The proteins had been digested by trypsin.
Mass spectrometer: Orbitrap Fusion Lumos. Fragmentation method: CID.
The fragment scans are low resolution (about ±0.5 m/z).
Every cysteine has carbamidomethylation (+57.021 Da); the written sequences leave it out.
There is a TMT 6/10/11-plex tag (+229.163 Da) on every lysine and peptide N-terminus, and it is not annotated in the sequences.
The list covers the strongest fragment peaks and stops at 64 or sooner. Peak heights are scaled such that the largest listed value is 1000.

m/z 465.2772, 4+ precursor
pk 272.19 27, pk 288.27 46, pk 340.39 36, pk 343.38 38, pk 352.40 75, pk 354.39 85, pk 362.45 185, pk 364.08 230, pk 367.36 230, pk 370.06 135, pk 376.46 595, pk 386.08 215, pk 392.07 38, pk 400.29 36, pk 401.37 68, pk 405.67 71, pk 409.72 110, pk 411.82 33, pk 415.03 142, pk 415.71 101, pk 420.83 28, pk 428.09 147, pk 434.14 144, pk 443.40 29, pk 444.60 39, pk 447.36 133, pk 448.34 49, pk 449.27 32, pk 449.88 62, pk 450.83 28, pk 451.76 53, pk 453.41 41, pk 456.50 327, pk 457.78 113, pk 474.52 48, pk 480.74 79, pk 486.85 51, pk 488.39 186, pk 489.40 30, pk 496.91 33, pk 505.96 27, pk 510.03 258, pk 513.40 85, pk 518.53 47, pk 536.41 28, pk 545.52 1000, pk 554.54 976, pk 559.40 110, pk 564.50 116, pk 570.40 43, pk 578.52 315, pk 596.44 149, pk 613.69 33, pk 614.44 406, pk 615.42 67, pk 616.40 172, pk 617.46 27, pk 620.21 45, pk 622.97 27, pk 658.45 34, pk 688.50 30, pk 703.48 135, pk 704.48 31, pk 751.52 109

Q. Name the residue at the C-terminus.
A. R = arginine.

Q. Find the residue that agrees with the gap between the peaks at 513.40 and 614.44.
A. The gap amounts to 101.04; the matching residue is threonine (T) at residue mass 101.05.

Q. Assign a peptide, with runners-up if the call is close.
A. GLLTHPVAHSGASILR (high)

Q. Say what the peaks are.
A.
| m/z | ion |
|---|---|
| 288.27 | y2+ |
| 370.06 | y11+++ |
| 376.46 | b5++ |
| 400.29 | b2+ |
| 401.37 | y3+ |
| 420.83 | y8++ |
| 456.50 | y9++ |
| 488.39 | y4+ |
| 489.40 | y4+ isotope |
| 505.96 | y10++ |
| 510.03 | b8++ |
| 513.40 | b3+ |
| 545.52 | y11-H2O++ |
| 554.54 | y11++ |
| 559.40 | y5+ |
| 578.52 | b9++ |
| 596.44 | b4-H2O+ |
| 614.44 | b4+ |
| 615.42 | b4+ isotope |
| 616.40 | y6+ |
| 617.46 | y6+ isotope |
| 622.97 | y12++ |
| 703.48 | y7+ |
| 704.48 | y7+ isotope |
| 751.52 | b5+ |

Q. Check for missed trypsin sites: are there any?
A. No, none.

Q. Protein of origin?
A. Folylpolyglutamate synthase, mitochondrial (FPGS, Q05932), residues 543 to 558.